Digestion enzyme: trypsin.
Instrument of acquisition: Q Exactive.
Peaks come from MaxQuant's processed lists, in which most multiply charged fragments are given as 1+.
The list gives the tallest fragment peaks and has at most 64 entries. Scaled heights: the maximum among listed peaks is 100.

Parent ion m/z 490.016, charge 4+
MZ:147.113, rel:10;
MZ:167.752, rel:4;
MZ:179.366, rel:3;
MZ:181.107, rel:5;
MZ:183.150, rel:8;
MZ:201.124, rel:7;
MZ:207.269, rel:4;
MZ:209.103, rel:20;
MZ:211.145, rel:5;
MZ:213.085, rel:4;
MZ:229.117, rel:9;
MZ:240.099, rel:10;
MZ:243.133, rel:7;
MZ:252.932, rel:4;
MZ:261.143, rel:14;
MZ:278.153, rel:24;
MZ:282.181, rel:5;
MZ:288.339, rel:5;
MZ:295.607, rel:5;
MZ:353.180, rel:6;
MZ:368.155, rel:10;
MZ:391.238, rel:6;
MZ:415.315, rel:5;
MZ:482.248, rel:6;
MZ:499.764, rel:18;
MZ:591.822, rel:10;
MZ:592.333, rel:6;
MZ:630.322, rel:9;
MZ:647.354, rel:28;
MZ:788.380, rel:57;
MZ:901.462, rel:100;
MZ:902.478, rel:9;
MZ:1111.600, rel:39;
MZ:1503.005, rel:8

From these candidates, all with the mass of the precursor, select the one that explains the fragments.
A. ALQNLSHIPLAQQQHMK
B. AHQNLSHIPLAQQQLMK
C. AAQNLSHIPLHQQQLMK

Best fit: B
Matched b and y fragment ions: 2 for A, 10 for B and 5 for C.

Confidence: 99%
Ions assigned: 147.113 (y1), 181.107 (a2), 183.150 (IP-CO internal), 201.124 (LS internal), 209.103 (b2), 211.145 (IP internal), 278.153 (y2), 282.181 (PLA internal), 391.238 (y3), 499.764 (b9 2+), 591.822 (b11 2+), 630.322 (y5-NH3), 647.354 (y5), 788.380 (b7), 901.462 (b8), 1111.600 (b10)